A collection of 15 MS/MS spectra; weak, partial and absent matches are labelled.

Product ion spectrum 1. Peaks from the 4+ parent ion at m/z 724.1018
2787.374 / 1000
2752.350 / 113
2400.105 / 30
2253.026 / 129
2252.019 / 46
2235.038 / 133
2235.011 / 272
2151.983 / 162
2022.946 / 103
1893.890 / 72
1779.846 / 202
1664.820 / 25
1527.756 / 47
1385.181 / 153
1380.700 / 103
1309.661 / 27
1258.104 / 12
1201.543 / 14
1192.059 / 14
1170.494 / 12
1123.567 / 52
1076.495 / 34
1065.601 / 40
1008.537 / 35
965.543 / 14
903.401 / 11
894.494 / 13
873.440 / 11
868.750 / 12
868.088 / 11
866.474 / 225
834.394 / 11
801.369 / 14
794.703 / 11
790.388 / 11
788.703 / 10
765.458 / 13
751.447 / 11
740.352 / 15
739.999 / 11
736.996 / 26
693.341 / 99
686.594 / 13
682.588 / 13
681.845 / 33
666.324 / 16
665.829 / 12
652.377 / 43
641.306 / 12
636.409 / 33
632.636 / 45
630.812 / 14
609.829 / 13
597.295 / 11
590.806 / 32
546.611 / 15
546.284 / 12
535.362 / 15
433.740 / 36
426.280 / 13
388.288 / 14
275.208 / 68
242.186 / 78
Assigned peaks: {"y22": 2253.026, "b9": 866.474, "b9(2+)": 433.740, "b12": 1123.567, "b13(2+)": 590.806, "b15": 1380.700, "y22-H2O": 2235.038, "b15-H2O(2+)": 681.845}
Ranked matches:
1. LWGRAGGPAGAEGSINAGGC[+57.0215]NFN[+0.9840]SFLRR (prob. 15%)
2. LWGRAGGPAGAEGSINAGGC[+57.0215]N[+0.9840]FNSFLRR (prob. 15%)
3. LWGRAGGPAGAEGSIN[+0.9840]AGGC[+57.0215]NFNSFLRR (prob. 10%)
4. other (prob. 60%)
Observed mass: 2892.378 Da

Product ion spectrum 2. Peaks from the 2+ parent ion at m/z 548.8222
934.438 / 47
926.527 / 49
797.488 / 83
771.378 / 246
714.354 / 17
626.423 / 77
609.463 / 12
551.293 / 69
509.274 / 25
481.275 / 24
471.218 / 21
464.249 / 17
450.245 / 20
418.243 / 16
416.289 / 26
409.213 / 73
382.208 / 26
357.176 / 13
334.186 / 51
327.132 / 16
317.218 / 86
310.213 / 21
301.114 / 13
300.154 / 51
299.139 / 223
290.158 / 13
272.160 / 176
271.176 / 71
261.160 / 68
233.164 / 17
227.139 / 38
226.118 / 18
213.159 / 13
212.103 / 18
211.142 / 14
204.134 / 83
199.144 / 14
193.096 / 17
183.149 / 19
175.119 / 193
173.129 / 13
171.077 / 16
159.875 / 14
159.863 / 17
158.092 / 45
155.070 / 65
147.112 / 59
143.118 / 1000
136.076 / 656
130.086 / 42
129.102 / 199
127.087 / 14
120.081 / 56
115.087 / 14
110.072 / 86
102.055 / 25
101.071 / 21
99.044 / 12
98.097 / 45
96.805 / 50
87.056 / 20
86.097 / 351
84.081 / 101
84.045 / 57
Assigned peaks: {"y1": 147.112, "y2": 204.134, "y3": 317.218, "y4": 416.289, "y6": 626.423, "y8": 797.488, "y9": 926.527, "b2": 300.154, "b3": 357.176, "b4": 471.218, "y1-H2O": 129.102, "y1-NH3": 130.086, "a1": 143.118, "a2": 272.160, "int PI-CO": 183.149, "int PI": 211.142, "int NP": 212.103, "int IV": 213.159, "int EGN": 301.114, "int PIV": 310.213, "int GNPI": 382.208, "Imm-E-H2O": 84.045, "Imm-K-NH3": 84.081, "Imm-L/I": 86.097, "Imm-N": 87.056, "Imm-E": 102.055}
Ranked matches:
1. [+57.0215]-LEGNPIVLGK (prob. 75%)
2. other (prob. 25%)
Observed mass: 1095.630 Da

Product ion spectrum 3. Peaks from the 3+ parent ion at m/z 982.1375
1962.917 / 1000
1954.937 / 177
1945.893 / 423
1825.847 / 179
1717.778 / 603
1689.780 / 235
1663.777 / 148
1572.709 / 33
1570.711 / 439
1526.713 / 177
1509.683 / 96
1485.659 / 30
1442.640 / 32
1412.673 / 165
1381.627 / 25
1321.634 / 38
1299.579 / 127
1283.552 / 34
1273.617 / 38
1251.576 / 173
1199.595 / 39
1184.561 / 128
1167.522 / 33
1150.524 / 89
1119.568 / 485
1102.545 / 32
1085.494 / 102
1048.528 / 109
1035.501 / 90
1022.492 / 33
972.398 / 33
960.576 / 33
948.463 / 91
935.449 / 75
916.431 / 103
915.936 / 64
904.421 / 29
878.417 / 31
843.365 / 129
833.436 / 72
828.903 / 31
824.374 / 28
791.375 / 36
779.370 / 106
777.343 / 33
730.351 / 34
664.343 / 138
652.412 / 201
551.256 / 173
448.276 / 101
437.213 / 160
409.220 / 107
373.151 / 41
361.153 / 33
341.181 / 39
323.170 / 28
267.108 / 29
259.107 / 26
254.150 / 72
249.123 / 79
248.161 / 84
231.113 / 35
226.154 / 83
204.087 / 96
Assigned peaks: {"y2": 248.161, "y4": 448.276, "y7": 833.436, "y8": 948.463, "y9": 1035.501, "y10": 1150.524, "y11": 1251.576, "y13": 1485.659, "y14": 1572.709, "y17": 1825.847, "b8": 935.449, "b9": 1048.528, "b10": 1119.568, "b22(2+)": 1184.561, "y12-NH3": 1381.627, "y17-H2O(2+)": 904.421, "b10-NH3": 1102.545, "b11-NH3": 1199.595, "int PGV": 254.150, "int PGVS": 341.181}
Ranked matches:
1. KLSENTDFLAPGVSSFTDSN[+0.9840]QQESITK (prob. 98%)
Protein: SPARC-like protein 1 (SPARCL1, Q14515) | Observed mass: 2943.391 Da

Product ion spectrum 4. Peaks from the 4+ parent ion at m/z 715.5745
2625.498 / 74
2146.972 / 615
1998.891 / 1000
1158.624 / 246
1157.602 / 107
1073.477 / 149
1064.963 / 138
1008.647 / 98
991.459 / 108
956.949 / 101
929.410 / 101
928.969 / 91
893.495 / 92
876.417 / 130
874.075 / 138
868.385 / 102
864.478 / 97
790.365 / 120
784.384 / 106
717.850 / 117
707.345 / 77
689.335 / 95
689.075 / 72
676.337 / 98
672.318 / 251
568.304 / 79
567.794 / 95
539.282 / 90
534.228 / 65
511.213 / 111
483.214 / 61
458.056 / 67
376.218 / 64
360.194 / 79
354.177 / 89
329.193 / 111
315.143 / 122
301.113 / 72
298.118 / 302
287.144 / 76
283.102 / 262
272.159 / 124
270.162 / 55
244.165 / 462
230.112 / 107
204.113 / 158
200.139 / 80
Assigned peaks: {"y3": 376.218, "y4": 539.282, "y5": 676.337, "y11(2+)": 717.850, "y14(2+)": 876.417, "y16": 1998.891, "y17(2+)": 1073.477, "b2": 315.143, "y17-NH3(2+)": 1064.963, "b2-NH3": 298.118, "b16-H2O(2+)": 929.410, "int EGN-H2O": 283.102, "int EGN": 301.113}
Ranked matches:
1. WQEGNVFSC[+57.0215]SVMHEALH[+57.0215]NHYTQK (prob. 15%)
2. WQEGNVFSC[+57.0215]SVMH[+57.0215]EALHNHYTQK (prob. 10%)
3. WQEGNVFSC[+57.0215]SVMHE[+57.0215]ALHNHYTQK (prob. 5%)
4. other (prob. 70%)
Observed mass: 2858.269 Da

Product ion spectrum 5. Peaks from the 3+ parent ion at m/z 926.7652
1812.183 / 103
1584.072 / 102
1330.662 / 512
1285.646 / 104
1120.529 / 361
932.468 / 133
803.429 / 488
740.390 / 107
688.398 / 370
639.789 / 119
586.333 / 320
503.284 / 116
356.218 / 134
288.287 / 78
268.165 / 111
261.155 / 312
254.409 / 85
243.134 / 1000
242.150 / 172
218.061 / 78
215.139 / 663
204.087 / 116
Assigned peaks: {"y2": 261.155, "y4": 503.284, "y6": 688.398, "y7": 803.429, "y8": 932.468, "y10": 1120.529, "y12": 1330.662, "b2": 243.134, "b3": 356.218, "a2": 215.139, "int GC[+57.0215]": 218.061, "int LQ": 242.150, "int PLG": 268.165}
Ranked matches:
1. LELQGC[+57.0215]EVNGC[+57.0215]STPLGMEN[+0.9840]GKIENK (prob. 90%)
Protein: Coagulation factor V (F5, P12259) | Observed mass: 2777.274 Da

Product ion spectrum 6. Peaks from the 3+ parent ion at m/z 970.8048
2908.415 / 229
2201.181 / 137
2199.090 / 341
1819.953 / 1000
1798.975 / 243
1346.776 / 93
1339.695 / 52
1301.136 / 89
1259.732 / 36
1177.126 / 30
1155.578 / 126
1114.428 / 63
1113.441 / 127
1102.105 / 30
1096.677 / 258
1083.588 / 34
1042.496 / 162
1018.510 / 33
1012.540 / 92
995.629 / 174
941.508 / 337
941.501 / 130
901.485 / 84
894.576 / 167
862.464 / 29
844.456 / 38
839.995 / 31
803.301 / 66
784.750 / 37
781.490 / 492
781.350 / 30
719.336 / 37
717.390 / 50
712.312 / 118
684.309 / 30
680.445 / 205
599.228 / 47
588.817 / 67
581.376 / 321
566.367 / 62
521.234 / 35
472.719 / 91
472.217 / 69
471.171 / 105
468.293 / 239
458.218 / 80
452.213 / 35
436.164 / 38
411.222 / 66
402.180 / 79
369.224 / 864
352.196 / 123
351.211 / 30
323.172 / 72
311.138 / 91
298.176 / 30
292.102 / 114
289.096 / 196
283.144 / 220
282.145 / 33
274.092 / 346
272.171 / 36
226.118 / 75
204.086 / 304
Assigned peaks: {"y2": 272.171, "y3": 369.224, "y4": 468.293, "y5": 581.376, "y6": 680.445, "y7": 781.490, "y8": 894.576, "y9": 995.629, "y10": 1096.677, "y11": 1259.732, "y12": 1346.776, "y16": 1819.953, "y18(2+)": 1018.510, "y19": 2199.090, "b2": 311.138, "b3": 471.171, "b4": 599.228, "b5": 712.312, "y3-H2O": 351.211, "y3-NH3": 352.196, "a2": 283.144, "int PQ": 226.118, "int C[+57.0215]Q": 289.096, "int PPQ": 323.172, "int C[+57.0215]QL": 402.180, "int FC[+57.0215]Q": 436.164}
Ranked matches:
1. YFC[+57.0215]QLYTDPPQESYTTITVLVPPR with a sodium ion in place of a proton (+21.982 Da); the site is not settled (prob. 90%)
Protein: Cell adhesion molecule 1 (CADM1, Q9BY67) | Observed mass: 2909.393 Da

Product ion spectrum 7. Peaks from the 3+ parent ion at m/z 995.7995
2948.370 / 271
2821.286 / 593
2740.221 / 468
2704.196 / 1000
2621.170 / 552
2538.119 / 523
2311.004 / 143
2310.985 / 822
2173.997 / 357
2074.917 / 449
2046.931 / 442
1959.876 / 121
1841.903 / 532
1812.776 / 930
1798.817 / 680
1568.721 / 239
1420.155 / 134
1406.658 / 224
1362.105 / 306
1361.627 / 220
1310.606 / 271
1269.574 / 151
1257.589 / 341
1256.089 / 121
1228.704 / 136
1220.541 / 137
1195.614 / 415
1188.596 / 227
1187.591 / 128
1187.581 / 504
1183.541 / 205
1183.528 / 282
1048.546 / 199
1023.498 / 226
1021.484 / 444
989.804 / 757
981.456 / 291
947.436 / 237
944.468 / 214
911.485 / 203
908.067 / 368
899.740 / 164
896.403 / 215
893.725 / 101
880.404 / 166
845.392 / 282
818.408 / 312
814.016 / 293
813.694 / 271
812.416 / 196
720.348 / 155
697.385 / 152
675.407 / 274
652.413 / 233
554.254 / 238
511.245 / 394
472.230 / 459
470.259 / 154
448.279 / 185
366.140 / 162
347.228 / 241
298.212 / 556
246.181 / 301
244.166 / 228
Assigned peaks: {"y2": 246.181, "y3": 347.228, "y4": 448.279, "y6": 675.407, "y7": 812.416, "y8": 911.485, "y9": 1048.546, "y10": 1195.614, "y12(2+)": 720.348, "y13": 1568.721, "y15": 1798.817, "y17(2+)": 1021.484, "y21(2+)": 1257.589, "b3": 472.230, "b6": 845.392, "b7": 944.468, "b9": 1187.581, "b16": 2074.917, "b17": 2173.997, "b18": 2310.985, "b20": 2538.119, "b20(2+)": 1269.574, "b22": 2740.221, "b23(2+)": 1420.155, "b21-H2O": 2621.170, "b22-H2O(2+)": 1361.627, "b22-NH3(2+)": 1362.105, "b23-H2O": 2821.286, "a16": 2046.931, "parent-H2O(3+)": 989.804}
Ranked matches:
1. WERPFEVKDTEEEDFHVDQVTTVK with a sodium ion in place of a proton (+21.982 Da) (unlocalised) (prob. 90%)
Protein: Alpha-1-antitrypsin (SERPINA1, P01009) | Observed mass: 2984.377 Da

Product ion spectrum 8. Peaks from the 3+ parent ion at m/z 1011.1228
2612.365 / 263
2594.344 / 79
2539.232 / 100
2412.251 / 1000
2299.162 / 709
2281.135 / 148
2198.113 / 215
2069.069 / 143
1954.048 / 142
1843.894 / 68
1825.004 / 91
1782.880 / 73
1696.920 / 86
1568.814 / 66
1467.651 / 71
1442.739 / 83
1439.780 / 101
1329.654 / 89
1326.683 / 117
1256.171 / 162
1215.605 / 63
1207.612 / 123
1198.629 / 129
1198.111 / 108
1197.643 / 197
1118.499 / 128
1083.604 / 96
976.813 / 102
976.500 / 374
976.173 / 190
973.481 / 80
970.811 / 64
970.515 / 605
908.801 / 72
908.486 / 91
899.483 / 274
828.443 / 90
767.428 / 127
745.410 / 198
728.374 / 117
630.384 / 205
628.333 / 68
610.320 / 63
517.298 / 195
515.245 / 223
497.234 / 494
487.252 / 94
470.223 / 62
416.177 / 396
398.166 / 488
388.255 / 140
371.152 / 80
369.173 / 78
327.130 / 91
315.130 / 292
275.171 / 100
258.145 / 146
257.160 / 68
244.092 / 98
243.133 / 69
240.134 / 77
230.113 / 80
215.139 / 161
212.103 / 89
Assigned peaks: none
Ranked matches: no confident match
Observed mass: 3030.347 Da

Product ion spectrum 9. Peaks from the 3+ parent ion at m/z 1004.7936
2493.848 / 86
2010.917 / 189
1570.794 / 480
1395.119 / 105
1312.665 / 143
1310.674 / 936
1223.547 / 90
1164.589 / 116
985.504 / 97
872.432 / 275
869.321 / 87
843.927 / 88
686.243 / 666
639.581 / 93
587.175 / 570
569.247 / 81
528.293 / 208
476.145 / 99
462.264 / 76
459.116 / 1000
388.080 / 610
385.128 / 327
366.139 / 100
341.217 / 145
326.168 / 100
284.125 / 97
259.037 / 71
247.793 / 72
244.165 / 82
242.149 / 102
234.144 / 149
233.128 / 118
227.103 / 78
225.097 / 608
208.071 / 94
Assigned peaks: {"y4": 528.293, "y7": 872.432, "y8": 985.504, "y11": 1310.674, "y13": 1570.794, "b2": 259.037, "b3": 388.080, "b4": 459.116, "b5": 587.175, "b6": 686.243, "int PE": 227.103, "int LQ": 242.149, "int PEV": 326.168, "int QVL": 341.217}
Ranked matches:
1. C[+39.9949]DEAQVLQVWDDPYPEVLSQEPFHK (prob. 40%)
2. other (prob. 60%)
Observed mass: 3011.359 Da

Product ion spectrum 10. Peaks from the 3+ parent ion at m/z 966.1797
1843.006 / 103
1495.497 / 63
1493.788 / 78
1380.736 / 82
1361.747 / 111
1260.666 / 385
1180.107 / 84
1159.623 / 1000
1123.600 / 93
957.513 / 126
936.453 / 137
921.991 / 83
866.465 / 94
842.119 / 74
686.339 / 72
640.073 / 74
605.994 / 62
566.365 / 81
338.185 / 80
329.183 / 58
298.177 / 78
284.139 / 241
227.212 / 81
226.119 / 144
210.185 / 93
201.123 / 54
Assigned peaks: {"y10": 1159.623, "y11": 1260.666, "y16": 1843.006, "y16(2+)": 921.991, "y17(2+)": 957.513, "b2": 201.123, "b3": 298.177, "int PW": 284.139}
Ranked matches:
1. SLPAPWLSMAPVSWITPGLK[+57.0215]TTAVC[+57.0215]R (prob. 35%)
2. other (prob. 65%)
Observed mass: 2895.517 Da

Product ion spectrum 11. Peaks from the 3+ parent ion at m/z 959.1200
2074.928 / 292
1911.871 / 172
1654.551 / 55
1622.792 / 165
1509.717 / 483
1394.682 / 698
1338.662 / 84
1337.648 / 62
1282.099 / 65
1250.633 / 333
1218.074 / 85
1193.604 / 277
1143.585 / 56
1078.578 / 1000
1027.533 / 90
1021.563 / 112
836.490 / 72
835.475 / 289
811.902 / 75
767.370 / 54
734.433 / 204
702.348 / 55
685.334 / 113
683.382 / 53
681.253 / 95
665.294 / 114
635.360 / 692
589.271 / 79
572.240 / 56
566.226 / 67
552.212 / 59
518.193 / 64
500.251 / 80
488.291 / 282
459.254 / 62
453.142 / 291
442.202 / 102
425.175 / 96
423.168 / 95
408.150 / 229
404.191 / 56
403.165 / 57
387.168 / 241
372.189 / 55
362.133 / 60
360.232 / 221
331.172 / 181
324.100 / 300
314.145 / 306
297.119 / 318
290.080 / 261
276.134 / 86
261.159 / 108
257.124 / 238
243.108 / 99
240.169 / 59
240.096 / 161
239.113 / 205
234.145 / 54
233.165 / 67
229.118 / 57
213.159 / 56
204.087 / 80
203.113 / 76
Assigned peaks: {"y9": 1193.604, "y10": 1250.633, "y11": 1337.648, "y12": 1394.682, "y13": 1509.717, "y14": 1622.792, "y14(2+)": 811.902, "y16": 1911.871, "y17": 2074.928, "b3": 314.145, "b4": 442.202, "b5": 589.271, "b6": 702.348, "b3-NH3": 297.119, "b4-NH3": 425.175, "b5-NH3": 572.240, "b6-NH3": 685.334, "int C[+57.0215]EI": 403.165, "int QQF": 404.191, "int VYC[+57.0215]": 423.168, "int YC[+57.0215]E": 453.142, "int C[+57.0215]EID": 518.193, "int VYC[+57.0215]E": 552.212, "int YC[+57.0215]EI": 566.226, "y11 13C": 1338.662}
Ranked matches:
1. ANQQFLVYC[+57.0215]EIDGSGNGWTVFQK[+58.0055]R (prob. 50%)
2. other (prob. 50%)
Observed mass: 2874.338 Da

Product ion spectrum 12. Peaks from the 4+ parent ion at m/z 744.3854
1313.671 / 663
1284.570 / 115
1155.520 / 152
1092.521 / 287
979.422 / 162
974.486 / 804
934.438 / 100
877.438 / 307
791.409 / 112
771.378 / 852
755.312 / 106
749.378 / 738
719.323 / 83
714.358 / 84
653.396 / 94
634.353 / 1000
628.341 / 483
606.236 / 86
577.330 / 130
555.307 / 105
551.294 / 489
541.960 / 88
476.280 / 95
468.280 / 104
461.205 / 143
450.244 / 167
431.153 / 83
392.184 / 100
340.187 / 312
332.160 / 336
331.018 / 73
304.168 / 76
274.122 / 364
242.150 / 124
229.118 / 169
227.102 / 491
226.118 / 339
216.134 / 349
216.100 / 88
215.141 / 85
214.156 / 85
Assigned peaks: {"y4": 476.280, "y5": 577.330, "y6": 634.353, "y7": 749.378, "y8": 877.438, "y9": 974.486, "y12": 1313.671, "y17(3+)": 628.341, "b2": 332.160, "b3": 461.205, "b7": 979.422, "b8": 1092.521, "a2": 304.168, "int LQ-CO": 214.156, "int TL": 215.141, "int SK": 216.134, "int PQ": 226.118, "int PE": 227.102, "int LQ": 242.150, "int PEL": 340.187, "int KPEL": 468.280}
Ranked matches:
1. IW[+31.9898]ETC[+57.0215]KELLQLSKPELPQDGTSTLR (prob. 40%)
2. other (prob. 60%)
Observed mass: 2973.512 Da

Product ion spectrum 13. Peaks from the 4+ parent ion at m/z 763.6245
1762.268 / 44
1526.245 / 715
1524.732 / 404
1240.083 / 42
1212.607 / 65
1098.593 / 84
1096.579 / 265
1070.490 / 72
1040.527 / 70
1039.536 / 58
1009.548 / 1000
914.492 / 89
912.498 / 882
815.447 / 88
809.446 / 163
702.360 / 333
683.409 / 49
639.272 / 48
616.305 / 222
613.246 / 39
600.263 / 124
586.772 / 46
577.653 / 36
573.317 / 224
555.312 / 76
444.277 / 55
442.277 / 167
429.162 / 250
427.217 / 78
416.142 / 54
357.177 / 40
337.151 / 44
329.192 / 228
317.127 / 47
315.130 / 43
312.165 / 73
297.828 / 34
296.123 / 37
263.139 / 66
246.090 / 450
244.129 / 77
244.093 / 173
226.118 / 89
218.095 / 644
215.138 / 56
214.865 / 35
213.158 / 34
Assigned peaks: {"y3": 329.192, "y4": 442.277, "y5": 573.317, "y6": 702.360, "y7": 815.447, "y8": 912.498, "y9": 1009.548, "y10": 1096.579, "y14": 1524.732, "b2": 246.090, "b3": 317.127, "b10": 1070.490, "b23(2+)": 1240.083, "y3-NH3": 312.165, "a2": 218.095, "parent(2+)": 1526.245, "int TI": 215.138, "int DQ": 244.093, "int DK": 244.129, "int ADQ": 315.130, "int DQDG": 416.142, "int PTID": 427.217, "int PSED": 429.162, "int PTIDK": 555.312, "int PSEDSP": 613.246}
Ranked matches:
1. [+57.0215]-GMADQDGLKPTIDKPSEDSPPLEMLGPR (prob. 40%)
2. other (prob. 60%)
Observed mass: 3050.469 Da

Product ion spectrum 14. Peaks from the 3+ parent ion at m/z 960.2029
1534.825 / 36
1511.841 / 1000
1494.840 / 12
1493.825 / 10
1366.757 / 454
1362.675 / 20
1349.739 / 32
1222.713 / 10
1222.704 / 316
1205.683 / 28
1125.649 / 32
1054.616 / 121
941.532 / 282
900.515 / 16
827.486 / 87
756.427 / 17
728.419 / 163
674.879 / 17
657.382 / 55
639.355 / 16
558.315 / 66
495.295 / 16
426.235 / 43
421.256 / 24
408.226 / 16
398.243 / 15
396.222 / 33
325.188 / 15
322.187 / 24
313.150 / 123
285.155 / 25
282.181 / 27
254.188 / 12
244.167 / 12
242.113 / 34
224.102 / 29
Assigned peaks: {"y7": 900.515, "y17-NH3(2+)": 941.532, "y25-NH3(2+)": 1366.757, "int GVQ": 285.155, "int PGAV": 325.188}
Ranked matches:
1. ELQTQILPGAVGFVAQLNVERGVQRR (prob. 25%)
2. other (prob. 75%)
Observed mass: 2877.587 Da

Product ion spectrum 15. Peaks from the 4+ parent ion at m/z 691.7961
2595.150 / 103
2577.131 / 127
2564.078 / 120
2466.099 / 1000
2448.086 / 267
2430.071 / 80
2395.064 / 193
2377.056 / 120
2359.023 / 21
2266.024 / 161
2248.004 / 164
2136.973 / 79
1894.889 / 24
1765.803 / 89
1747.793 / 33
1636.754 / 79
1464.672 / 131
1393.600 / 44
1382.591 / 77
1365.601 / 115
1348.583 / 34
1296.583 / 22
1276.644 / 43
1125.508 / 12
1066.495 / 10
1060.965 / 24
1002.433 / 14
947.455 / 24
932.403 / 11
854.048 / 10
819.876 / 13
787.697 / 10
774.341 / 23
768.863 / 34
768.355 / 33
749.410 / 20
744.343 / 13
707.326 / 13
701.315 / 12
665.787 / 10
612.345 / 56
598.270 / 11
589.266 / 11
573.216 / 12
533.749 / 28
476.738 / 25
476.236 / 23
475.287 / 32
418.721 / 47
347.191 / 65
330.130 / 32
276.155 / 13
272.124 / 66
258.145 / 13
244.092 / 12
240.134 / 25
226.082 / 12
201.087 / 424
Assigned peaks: {"y2": 276.155, "y3": 347.191, "y4": 475.287, "y5": 612.345, "y6": 749.410, "y7(2+)": 418.721, "y8(2+)": 476.236, "y9": 1066.495, "y9(2+)": 533.749, "y10(2+)": 598.270, "y11": 1296.583, "y18(2+)": 1060.965, "y22": 2564.078, "b2": 201.087, "b3": 272.124, "y2-H2O": 258.145, "y10-H2O(2+)": 589.266, "y12-H3PO4": 1365.601, "y13-H3PO4": 1464.672, "y14-H3PO4(2+)": 768.355, "y15-H3PO4": 1636.754, "y16-H3PO4": 1765.803, "y17-H3PO4(2+)": 947.455, "y19-H3PO4": 2136.973, "y20-H3PO4": 2266.024, "y21-H3PO4": 2395.064, "y22-H3PO4": 2466.099, "y23-H3PO4": 2595.150, "parent(2+)": 1382.591, "int EN-H2O": 226.082, "int EN": 244.092, "int EAE": 330.130, "y8(2+) 13C": 476.738, "y14-H3PO4(2+) 13C": 768.863}
Ranked matches:
1. AEAEENEKETAVS[+79.9663]TEDDSHHKAEK (prob. 90%)
Protein: SPARC-like protein 1 (SPARCL1, Q14515) | Observed mass: 2763.155 Da

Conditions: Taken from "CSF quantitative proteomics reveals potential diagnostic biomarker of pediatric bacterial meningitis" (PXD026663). The sample analysed here came from Homo sapiens. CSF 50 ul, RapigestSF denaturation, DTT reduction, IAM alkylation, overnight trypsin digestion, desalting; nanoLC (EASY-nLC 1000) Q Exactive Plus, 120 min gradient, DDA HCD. Proteolytic enzyme: trypsin. Where isotope peaks gave a fragment's charge, it was converted to its singly charged m/z.